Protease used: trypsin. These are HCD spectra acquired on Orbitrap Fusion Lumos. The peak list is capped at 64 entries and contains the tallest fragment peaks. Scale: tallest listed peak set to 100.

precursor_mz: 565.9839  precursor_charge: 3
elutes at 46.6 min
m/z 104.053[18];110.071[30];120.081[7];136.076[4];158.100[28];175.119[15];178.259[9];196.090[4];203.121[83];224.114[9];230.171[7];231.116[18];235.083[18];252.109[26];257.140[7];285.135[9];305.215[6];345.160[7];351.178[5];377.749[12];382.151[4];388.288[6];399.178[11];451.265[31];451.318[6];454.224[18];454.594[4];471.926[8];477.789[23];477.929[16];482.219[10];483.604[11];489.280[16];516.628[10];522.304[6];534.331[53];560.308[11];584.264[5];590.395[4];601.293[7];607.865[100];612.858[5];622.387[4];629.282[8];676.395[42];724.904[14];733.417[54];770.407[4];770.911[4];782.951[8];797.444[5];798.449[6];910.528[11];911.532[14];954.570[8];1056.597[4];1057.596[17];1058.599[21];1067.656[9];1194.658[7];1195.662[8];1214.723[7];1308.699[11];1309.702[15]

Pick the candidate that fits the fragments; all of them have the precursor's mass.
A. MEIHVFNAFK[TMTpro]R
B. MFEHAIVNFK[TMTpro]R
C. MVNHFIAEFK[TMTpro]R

C (MVNHFIAEFK[TMTpro]R). How many b and y ions does each candidate match? 3 for A, 3 for B and 15 for C.

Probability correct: 99%
Assigned peaks:
imm(M) 104.053
imm(H) 110.071
imm(F) 120.081
y1 175.119
a2 203.121
NH-CO internal 224.114
b2 231.116
NH internal 252.109
HF-CO internal 257.140
HF internal 285.135
cleaved tag 305.215
b3 345.160
VNH internal 351.178
y3²⁺ 377.749
NHF internal 399.178
y8³⁺ 451.265
a4 454.224
y5²⁺ 477.789
b4 482.219
y9³⁺ 489.280
y10³⁺ 522.304
y6²⁺ 534.331
p-NH3³⁺ 560.308
y2-NH3 590.395
a5 601.293
y7²⁺ 607.865
b5 629.282
y8²⁺ 676.395
y9-NH3²⁺ 724.904
y9²⁺ 733.417
y10²⁺ 782.951
y5 954.570
y6 1067.656
y7 1214.723